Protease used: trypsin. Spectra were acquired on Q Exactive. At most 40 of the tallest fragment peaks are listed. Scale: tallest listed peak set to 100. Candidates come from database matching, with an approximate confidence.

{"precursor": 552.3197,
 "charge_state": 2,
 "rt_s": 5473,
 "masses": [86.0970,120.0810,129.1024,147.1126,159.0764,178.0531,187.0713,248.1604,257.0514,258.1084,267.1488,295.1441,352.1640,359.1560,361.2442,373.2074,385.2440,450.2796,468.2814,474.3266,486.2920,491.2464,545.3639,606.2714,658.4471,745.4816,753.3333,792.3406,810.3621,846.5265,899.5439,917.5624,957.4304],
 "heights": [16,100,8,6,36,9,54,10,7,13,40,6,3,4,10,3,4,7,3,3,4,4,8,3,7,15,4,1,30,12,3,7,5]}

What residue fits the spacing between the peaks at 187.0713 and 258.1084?
The peaks are 71.0371 apart, matching alanine (A) with residue mass 71.0371.

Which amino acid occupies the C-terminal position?
That is lysine (K).

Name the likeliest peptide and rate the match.
DAATSLAIITK
Estimated confidence: 99%

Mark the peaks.
imm. L/I (86.0970), y1-H2O (129.1024), y1 (147.1126), a2 (159.0764), b2 (187.0713), y2 (248.1604), b3 (258.1084), b4 (359.1560), y3 (361.2442), internal ATSL (373.2074), internal SLAI (385.2440), y9-H2O++ (450.2796), y4 (474.3266), y10-NH3++ (486.2920), y5 (545.3639), y6 (658.4471), y7 (745.4816), y8 (846.5265), y9 (917.5624)
Looks chimeric with: FFGFDQESK [z=2] - b2 (295.1441), b3 (352.1640), y4 (491.2464), y5 (606.2714), y7 (810.3621), y8 (957.4304)